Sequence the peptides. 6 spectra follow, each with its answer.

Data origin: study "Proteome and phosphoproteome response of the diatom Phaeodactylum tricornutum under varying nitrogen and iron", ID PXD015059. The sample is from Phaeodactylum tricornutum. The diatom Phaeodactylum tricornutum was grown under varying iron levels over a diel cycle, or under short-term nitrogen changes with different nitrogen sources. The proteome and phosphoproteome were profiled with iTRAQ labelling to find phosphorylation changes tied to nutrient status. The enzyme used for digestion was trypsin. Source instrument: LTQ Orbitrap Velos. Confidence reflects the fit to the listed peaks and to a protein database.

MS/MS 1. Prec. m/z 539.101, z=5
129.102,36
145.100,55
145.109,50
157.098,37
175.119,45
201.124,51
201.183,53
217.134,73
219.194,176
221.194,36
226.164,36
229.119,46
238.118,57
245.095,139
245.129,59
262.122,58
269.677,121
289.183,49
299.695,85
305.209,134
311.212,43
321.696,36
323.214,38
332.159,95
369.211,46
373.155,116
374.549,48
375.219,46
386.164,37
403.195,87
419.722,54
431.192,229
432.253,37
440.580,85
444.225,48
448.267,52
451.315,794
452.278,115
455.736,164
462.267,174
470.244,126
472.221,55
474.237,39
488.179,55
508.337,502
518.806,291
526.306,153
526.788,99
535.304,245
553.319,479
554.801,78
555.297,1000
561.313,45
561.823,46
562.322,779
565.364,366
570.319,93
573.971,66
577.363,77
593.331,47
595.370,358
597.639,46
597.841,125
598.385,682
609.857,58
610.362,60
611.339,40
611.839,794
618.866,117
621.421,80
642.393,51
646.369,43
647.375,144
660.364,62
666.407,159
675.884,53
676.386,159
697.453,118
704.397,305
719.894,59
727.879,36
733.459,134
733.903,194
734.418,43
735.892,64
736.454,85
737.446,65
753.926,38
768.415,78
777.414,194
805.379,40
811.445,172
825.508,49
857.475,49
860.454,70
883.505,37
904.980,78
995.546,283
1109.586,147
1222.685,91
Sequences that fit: {"[iTRAQ8plex]-FRDTVLSLGGGVDPM[Oxidation]QVFK[iTRAQ8plex] selected as M+1": 0.95}
Molecular formula: C107[13C]14H196N30[15N]2O34S | Protein match: oligopeptidase A (PHATRDRAFT_8670, B7FPG9) | Taxon: Phaeodactylum tricornutum
Labelled peaks:
* 451.315 = y1
* 562.322 = b7^2
* 598.385 = y2
* 553.319 = b7-H2O^2
* 704.397 = b11^2
* 518.806 = b6^2
* 535.304 = y6^2
* 462.267 = b5^2
* 811.445 = b13^2
* 676.386 = b10^2 isotope
* 647.375 = b9^2
* 305.209 = tag ion
* 697.453 = y3
* 618.866 = b8^2
* 373.155 = PM[Oxidation]Q internal
* 452.278 = b1
* 526.788 = y6-NH3^2
* 299.695 = y2^2
* 610.362 = b8-NH3^2
* 609.857 = b8-H2O^2
* 472.221 = PM[Oxidation]QV internal
* 488.179 = DPM[Oxidation]Q internal
* 675.884 = b10^2
* 825.508 = y4
* 753.926 = b12^2
* 226.164 = y1^2
* 727.879 = y11^2

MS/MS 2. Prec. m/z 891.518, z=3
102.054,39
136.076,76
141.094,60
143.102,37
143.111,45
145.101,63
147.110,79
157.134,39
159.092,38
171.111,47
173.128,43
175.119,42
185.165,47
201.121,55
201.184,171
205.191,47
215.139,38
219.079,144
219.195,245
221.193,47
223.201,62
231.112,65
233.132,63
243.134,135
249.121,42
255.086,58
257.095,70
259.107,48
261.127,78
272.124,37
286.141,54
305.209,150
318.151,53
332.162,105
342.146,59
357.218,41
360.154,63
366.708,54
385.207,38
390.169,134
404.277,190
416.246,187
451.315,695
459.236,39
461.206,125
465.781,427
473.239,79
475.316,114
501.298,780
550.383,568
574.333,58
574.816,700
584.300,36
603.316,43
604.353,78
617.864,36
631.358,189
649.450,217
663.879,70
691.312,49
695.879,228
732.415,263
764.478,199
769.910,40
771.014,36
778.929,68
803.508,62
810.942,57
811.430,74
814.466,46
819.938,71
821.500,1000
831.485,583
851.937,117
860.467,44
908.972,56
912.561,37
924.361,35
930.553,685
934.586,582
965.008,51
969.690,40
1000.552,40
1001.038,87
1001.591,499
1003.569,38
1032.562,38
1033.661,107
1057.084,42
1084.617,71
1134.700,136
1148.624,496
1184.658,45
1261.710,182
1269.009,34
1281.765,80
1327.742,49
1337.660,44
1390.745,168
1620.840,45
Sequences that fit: {"[iTRAQ8plex]-VAEQVVAM[Oxidation]LEFTVLGDVVK[iTRAQ8plex] selected as M+1": 0.99}
Molecular formula: C107[13C]14H203N27[15N]2O35S | Protein match: DNA-directed RNA polymerase subunit (PHATRDRAFT_15555, B7G9I2) | Taxon: Phaeodactylum tricornutum
Labelled peaks:
* 821.500 = y5
* 451.315 = y1
* 930.553 = b6
* 831.485 = b5
* 934.586 = y6
* 550.383 = y2
* 1001.591 = b7
* 1148.624 = b8
* 732.415 = b4
* 649.450 = y3
* 764.478 = y4
* 404.277 = b1
* 1261.710 = b9
* 1390.745 = b10
* 305.209 = tag ion
* 219.079 = AM[Oxidation] internal
* 1134.700 = y8
* 243.134 = LE internal
* 390.169 = M[Oxidation]LE internal
* 461.206 = AM[Oxidation]LE internal
* 475.316 = b2
* 1033.661 = y7
* 332.162 = AM[Oxidation]L internal
* 1281.765 = y9
* 261.127 = M[Oxidation]L internal
* 604.353 = b3
* 231.112 = FT-H2O internal
* 233.132 = M[Oxidation]L-CO internal
* 201.121 = TV internal
* 286.141 = LGD internal
* 171.111 = VA internal
* 814.466 = b5-NH3
* 1620.840 = b12-H2O
* 173.128 = TV-CO internal
* 249.121 = FT internal
* 102.054 = immonium E
* 215.139 = LE-CO internal
* 385.207 = VLGD internal
* 272.124 = GDV internal

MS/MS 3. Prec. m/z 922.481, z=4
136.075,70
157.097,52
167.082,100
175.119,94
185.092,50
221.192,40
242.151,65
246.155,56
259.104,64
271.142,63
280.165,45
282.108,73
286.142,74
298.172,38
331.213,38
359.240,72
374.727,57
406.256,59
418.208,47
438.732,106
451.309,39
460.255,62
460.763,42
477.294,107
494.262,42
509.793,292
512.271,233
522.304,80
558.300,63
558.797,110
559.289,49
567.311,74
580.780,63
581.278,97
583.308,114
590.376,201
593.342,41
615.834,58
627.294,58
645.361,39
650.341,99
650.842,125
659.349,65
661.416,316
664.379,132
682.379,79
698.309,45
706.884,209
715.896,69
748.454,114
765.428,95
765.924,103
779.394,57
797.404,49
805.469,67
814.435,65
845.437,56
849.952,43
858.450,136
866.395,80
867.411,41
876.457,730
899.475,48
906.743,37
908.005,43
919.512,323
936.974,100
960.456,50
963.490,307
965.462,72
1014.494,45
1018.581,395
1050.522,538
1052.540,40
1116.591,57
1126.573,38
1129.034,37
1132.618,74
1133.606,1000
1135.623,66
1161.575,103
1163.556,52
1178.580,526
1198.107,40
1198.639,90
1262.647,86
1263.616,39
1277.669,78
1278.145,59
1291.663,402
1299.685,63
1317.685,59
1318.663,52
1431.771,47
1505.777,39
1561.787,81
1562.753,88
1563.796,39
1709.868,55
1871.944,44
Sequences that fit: {"[iTRAQ8plex]-TALASGNVDPSLVDAVYFGNVIQSSPDAAYLAR selected as M+1": 0.85, "other": 0.15}
Molecular formula: C157[13C]7H257N42[15N]O53 | Protein match: Acetyl-CoA C-acyltransferase (PHATRDRAFT_45947, B7FZ92) | Taxon: Phaeodactylum tricornutum
Labelled peaks:
* 1133.606 = b9
* 876.457 = y8
* 1050.522 = y10
* 1178.580 = y11
* 1291.663 = y12
* 1018.581 = b8
* 919.512 = b7
* 661.416 = b4
* 963.490 = y9
* 512.271 = PSLVD internal
* 590.376 = b3
* 858.450 = y8-H2O
* 664.379 = y6
* 748.454 = b5
* 583.308 = PSLVDA internal
* 477.294 = b2
* 438.732 = y8^2
* 167.082 = PS-H2O internal
* 581.278 = y11-NH3^2
* 175.119 = y1
* 1561.787 = y15
* 522.304 = y4
* 286.142 = VDA internal
* 359.240 = y3
* 136.075 = immonium Y
* 805.469 = b6
* 242.151 = IQ internal
* 259.104 = SGN internal
* 271.142 = GNV internal
* 1299.685 = b11-H2O
* 580.780 = y11-H2O^2
* 1317.685 = b11
* 406.256 = b1
* 779.394 = y7
* 1116.591 = b9-NH3
* 246.155 = y2
* 157.097 = PS-CO internal
* 185.092 = PS internal
* 418.208 = FGNV internal
* 1871.944 = y17
* 593.342 = y5

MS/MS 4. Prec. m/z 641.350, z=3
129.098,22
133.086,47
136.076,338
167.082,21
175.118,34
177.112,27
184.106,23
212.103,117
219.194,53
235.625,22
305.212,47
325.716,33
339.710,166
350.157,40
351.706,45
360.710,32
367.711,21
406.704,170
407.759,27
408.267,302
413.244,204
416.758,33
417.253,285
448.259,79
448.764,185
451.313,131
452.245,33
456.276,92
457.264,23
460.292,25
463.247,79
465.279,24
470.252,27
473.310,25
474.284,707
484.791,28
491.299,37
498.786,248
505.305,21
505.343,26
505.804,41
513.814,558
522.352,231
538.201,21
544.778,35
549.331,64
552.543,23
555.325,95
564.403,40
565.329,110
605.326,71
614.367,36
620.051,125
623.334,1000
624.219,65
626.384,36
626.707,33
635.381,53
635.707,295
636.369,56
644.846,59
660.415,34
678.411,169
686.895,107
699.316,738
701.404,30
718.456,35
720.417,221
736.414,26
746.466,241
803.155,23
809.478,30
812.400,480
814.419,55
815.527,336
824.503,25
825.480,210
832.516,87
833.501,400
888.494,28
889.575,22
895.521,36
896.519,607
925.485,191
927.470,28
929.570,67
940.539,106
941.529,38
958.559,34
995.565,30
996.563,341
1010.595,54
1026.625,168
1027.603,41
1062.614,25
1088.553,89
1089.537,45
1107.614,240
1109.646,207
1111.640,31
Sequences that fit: {"[iTRAQ8plex]-SISQLYIIGGDGTHR selected as M+1": 0.99}
Molecular formula: C77[13C]7H137N24[15N]O26
Labelled peaks:
* 699.316 = y7
* 812.400 = y8
* 833.501 = b5
* 996.563 = b6
* 136.076 = immonium Y
* 720.417 = b4
* 1109.646 = b7
* 925.485 = y9
* 406.704 = y8^2
* 1088.553 = y10
* 463.247 = y9^2
* 305.212 = tag ion
* 350.157 = y7^2
* 544.778 = y10^2
* 175.118 = y1
* 470.252 = y4
* 235.625 = y4^2

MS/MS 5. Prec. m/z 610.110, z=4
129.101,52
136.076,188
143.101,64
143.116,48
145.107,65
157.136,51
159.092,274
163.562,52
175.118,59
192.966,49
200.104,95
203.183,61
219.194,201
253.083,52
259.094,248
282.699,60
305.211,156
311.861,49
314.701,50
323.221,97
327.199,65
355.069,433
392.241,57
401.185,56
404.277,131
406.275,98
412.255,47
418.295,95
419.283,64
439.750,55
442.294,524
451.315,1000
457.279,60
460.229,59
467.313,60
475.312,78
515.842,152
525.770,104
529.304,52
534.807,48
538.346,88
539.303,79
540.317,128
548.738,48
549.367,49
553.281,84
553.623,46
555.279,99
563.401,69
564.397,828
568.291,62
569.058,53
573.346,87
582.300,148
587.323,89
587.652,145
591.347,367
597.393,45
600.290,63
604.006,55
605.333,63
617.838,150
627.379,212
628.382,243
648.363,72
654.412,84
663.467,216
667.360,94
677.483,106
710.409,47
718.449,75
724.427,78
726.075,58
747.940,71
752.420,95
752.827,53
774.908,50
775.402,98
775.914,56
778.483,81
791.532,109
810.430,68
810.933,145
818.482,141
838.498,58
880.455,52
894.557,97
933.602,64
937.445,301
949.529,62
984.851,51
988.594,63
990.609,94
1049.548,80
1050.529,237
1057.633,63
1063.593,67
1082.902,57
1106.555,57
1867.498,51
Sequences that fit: {"[iTRAQ8plex]-SATNSDGLLAVLGAAQVLK[iTRAQ8plex] selected as M+1": 0.99}
Molecular formula: C93[13C]14H186N28[15N]2O33 | Protein match: Uncharacterized protein (PHATR_44098, B5Y5C0) | Taxon: Phaeodactylum tricornutum
Labelled peaks:
* 451.315 = y1
* 564.397 = y2
* 937.445 = b7
* 1050.529 = b8
* 663.467 = y3
* 305.211 = tag ion
* 791.532 = y4
* 990.609 = y7
* 933.602 = y6
* 282.699 = y2^2
* 392.241 = b1
* 412.255 = AQVL internal

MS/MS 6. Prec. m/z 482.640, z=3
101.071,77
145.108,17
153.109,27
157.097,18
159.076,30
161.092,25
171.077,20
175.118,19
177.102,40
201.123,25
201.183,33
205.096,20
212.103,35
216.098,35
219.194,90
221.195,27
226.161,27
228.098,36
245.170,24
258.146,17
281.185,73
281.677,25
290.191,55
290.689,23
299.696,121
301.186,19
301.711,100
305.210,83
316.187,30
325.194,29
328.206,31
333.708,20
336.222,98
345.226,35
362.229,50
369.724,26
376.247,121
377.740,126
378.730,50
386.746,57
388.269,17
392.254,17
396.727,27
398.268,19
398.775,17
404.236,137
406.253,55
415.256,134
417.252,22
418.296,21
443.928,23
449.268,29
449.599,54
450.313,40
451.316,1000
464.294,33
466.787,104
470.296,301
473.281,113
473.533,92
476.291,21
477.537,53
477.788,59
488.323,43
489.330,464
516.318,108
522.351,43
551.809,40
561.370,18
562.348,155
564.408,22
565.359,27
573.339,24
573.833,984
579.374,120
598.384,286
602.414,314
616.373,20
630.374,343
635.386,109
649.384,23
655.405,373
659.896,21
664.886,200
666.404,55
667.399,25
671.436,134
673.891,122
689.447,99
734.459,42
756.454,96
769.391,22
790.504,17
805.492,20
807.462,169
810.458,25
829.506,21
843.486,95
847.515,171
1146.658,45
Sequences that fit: {"[iTRAQ8plex]-ALLSTGFK[iTRAQ8plex] selected as M+1": 0.99}
Molecular formula: C53[13C]14H113N15[15N]2O17 | Protein match: Carbamoyl phosphate synthase arginine-specific large chain (PHATRDRAFT_24195, B7GEG8) | Taxon: Phaeodactylum tricornutum
Labelled peaks:
* 451.316 = y1
* 489.330 = b2
* 655.405 = y3
* 602.414 = b3
* 598.384 = y2
* 847.515 = b6
* 415.256 = LLST internal
* 671.436 = b4-H2O
* 376.247 = b1
* 299.696 = y2^2
* 689.447 = b4
* 756.454 = y4
* 843.486 = y5
* 305.210 = tag ion
* 378.730 = y4^2
* 328.206 = y3^2
* 226.161 = y1^2
* 369.724 = y4-H2O^2
* 829.506 = b6-H2O